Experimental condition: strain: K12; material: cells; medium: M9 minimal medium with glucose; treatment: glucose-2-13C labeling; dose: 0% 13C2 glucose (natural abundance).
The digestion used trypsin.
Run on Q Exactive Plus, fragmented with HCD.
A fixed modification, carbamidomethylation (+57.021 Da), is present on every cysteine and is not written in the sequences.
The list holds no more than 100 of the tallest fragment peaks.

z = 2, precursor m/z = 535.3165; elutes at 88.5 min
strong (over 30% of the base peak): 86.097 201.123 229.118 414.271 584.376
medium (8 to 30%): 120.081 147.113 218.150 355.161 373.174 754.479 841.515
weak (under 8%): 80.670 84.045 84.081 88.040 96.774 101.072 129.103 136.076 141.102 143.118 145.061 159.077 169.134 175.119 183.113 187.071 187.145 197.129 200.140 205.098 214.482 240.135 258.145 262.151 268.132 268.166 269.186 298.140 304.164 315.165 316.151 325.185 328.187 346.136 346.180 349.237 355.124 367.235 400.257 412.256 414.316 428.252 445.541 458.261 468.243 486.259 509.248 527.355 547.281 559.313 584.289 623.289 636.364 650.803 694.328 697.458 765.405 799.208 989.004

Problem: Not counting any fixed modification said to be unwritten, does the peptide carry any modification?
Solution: No, none to report.

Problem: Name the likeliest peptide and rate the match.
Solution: DLSGIGIPVAK, 99%

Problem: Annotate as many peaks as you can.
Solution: 84.081 is immonium K-NH3; 86.097 is immonium L/I; 88.040 is a1; 129.103 is y1-H2O; 145.061 is SG internal; 147.113 is y1; 169.134 is PV-CO internal; 197.129 is PV internal; 200.140 is y2-H2O; 201.123 is a2; 218.150 is y2; 229.118 is b2; 240.135 is LSG-H2O internal; 258.145 is LSG internal; 268.166 is GIP internal; 298.140 is b3-H2O; 315.165 is SGIG internal; 316.151 is b3; 349.237 is y7++; 355.161 is b4-H2O; 367.235 is GIPV internal; 373.174 is b4; 412.256 is y9-H2O++; 414.271 is y4; 458.261 is a5; 468.243 is b5-H2O; 486.259 is b5; 527.355 is y5; 584.376 is y6; 697.458 is y7; 754.479 is y8; 841.515 is y9

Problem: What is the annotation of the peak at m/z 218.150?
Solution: The ion y2 accounts for m/z 218.150: the last 2 residues (AK), charge 1+.